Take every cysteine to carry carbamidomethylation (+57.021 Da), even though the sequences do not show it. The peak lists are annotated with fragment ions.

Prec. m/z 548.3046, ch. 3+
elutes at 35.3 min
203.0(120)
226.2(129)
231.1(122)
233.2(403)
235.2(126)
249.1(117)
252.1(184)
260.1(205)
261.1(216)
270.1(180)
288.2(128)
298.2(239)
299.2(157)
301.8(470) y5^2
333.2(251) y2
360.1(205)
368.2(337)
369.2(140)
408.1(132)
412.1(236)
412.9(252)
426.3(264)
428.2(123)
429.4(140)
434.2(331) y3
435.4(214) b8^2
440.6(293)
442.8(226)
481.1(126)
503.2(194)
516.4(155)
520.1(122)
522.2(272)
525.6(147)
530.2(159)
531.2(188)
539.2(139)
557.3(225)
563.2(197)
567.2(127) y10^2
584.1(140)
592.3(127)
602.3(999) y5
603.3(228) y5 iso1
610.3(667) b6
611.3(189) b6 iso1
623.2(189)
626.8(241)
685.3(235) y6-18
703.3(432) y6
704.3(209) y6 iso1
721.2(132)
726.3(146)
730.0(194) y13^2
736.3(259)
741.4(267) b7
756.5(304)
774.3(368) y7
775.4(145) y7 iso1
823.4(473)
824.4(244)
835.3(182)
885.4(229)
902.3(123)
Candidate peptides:
#1 AIKPTVMQATPATWK: 99%
Modified residues: none | Chemical formula: C75H123N19O20S | Error: +0.4 ppm | Matched intensity: 36% | Backbone bonds with an ion: 9 of 14 | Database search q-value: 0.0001 | Taxon: Bacillus subtilis | Stretches of unproven order: A1-I2, K3-T5, P11-A12, W14-K15

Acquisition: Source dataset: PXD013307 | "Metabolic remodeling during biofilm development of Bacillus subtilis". Species of origin: Bacillus subtilis subsp. subtilis NCIB 3610 = ATCC 6051 = DSM 10. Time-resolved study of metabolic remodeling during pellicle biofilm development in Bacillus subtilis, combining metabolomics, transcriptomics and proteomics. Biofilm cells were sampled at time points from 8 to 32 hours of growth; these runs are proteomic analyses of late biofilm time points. Sample details: strain: NCIB 3610; material: pellicle biofilm cells; time: 32 h. Enzymatic digestion was performed using trypsin. For these spectra the fragmentation method was HCD. Fragment masses are of low resolution, good to about 0.5 m/z.